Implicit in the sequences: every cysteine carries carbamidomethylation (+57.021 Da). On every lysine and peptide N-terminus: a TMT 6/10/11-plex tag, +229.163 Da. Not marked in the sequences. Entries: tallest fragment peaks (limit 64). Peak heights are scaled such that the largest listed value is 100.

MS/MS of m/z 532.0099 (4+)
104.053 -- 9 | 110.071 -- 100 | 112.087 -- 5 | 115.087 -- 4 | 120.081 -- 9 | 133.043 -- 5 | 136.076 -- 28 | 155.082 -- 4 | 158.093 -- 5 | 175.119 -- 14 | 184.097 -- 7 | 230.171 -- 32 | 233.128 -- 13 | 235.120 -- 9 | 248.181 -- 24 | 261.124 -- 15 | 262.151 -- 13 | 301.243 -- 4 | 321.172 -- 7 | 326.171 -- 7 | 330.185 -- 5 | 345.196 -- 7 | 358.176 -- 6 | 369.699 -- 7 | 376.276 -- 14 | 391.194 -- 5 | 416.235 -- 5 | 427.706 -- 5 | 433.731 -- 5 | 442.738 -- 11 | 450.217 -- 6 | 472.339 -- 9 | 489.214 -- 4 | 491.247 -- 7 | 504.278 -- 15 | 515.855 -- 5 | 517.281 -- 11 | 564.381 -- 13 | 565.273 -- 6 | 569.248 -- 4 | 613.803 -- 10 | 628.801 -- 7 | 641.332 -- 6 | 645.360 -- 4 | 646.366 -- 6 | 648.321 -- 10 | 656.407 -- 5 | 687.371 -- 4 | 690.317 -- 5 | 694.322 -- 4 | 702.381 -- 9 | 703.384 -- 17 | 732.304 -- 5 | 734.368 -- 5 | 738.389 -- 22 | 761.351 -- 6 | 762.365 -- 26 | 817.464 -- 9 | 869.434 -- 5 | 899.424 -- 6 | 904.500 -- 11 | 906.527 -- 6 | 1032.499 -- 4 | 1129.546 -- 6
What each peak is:
  104.053 immonium M
  110.071 immonium H
  112.087 immonium R-NH3
  136.076 immonium Y
  158.093 y1-NH3
  175.119 y1
  230.171 cleaved tag
  233.128 int. PY-CO
  235.120 int. HP
  261.124 int. PY
  262.151 y2
  321.172 y5^2
  345.196 b1
  358.176 int. PPY
  369.699 y6^2
  391.194 y3
  416.235 b2
  450.217 b6^2
  489.214 int. PPYM
  504.278 y4
  517.281 b3
  565.273 y9^2
  613.803 y10^2
  628.801 b9^2
  641.332 y5
  648.321 b4
  694.322 b10^2
  734.368 a5
  738.389 y6
  762.365 b5
  869.434 y7
  899.424 b6
  1032.499 y8
  1129.546 y9
Ranked matches:
#1 DATMNHPPYMPHLESR, probability 99%
Formula: C89[13C]4H142N25[15N]O27S2 | Calculated monoisotopic mass: 2124.0084 Da | Error: +1.0 ppm | Intensity explained: 66% | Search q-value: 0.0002 | Measured neutral mass: 2124.010 Da

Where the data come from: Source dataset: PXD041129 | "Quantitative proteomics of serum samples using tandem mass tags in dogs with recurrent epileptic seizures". Derived from Canis lupus. Sample details: material: serum. The proteins were cleaved with trypsin. MS/MS acquired on Q Exactive.